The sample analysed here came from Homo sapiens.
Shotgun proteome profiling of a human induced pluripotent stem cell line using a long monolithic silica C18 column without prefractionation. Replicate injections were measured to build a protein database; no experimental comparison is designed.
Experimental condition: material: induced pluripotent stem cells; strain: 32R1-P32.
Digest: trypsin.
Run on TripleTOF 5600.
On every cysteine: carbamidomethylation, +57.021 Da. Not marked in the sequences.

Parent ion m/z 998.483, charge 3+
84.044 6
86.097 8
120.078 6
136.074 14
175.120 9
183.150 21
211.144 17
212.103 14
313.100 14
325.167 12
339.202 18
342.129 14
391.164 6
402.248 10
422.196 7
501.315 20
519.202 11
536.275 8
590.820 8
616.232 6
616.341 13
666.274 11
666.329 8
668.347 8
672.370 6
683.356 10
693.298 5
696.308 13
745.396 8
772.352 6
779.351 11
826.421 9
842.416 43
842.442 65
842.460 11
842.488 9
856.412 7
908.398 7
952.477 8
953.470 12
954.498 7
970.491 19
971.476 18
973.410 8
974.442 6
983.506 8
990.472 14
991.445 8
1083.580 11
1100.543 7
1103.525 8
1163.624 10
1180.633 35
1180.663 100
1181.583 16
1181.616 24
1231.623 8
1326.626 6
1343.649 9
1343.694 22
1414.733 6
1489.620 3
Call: PLNPNFCFLQCTSAYPLQPEDVNLR, 90%
Modified residues: only the fixed ones; Monoisotopic mass: 2992.4211 Da; Matched intensity: 53%; Bonds covered: 15 of 24; Order taken from the database: P1-L2, N3-N5, C7-L9, Q10-S13, N23-L24
Peaks accounted for: 84.044 is immonium E-H2O, 86.097 is immonium L/I, 136.074 is immonium Y, 175.120 is y1, 183.150 is a2, 211.144 is b2, 212.103 is int NP, 339.202 is int PLQ, 342.129 is int PED, 402.248 is y3, 501.315 is y4, 519.202 is int PNFC, 536.275 is b5, 590.820 is y10²⁺, 616.341 is y5, 666.274 is int PNFCF, 666.329 is b6-NH3, 683.356 is b6, 745.396 is y6, 779.351 is int PNFCFL, 842.442 is y7, 952.477 is y8-H2O, 953.470 is y8-NH3, 970.491 is y8, 973.410 is b8-NH3, 1083.580 is y9, 1103.525 is b9, 1163.624 is y10-NH3, 1180.633 is y10, 1326.626 is y22-NH3²⁺, 1343.694 is y11, 1414.733 is y12